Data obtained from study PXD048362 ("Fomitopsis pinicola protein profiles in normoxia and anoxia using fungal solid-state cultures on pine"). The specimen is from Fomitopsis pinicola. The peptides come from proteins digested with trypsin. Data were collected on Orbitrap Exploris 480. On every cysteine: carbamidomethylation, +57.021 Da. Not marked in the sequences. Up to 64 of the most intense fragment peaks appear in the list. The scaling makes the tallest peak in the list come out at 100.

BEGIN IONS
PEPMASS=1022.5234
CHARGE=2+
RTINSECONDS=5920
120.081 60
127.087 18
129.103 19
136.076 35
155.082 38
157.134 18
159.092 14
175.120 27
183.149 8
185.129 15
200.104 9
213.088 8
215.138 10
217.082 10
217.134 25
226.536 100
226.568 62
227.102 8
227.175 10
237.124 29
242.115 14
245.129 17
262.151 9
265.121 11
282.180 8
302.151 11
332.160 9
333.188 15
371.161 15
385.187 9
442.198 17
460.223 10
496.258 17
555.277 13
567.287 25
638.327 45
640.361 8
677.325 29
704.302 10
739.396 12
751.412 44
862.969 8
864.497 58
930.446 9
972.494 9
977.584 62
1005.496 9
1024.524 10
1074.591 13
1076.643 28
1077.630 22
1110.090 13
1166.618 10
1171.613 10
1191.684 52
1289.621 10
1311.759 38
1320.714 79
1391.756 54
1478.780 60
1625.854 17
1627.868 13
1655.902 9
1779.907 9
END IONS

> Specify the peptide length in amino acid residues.
A total of 19 residues.

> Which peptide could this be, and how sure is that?
TYGPFSAEDVILLAAYASR (confidence 99%)

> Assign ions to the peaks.
y12: 1320.714
y9: 977.584
imm(F): 120.081
y14: 1478.780
y8: 864.497
y13: 1391.756
y11: 1191.684
y6: 638.327
y7: 751.412
internal GP: 155.082
imm(Y): 136.076
a2: 237.124
y10: 1076.643
y1: 175.120
y5: 567.287
internal GP-CO: 127.087
internal LA-CO: 157.134
y4: 496.258
y2-NH3: 245.129
y15: 1625.854
y3: 333.188
internal LA: 185.129
internal GPF: 302.151
b2: 265.121
internal IL: 227.175
y17: 1779.907
internal PFS: 332.160
y2: 262.151

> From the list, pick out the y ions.
y1, y2, y3, y4, y5, y6, y7, y8, y9, y10, y11, y12, y13, y14, y15 and y17.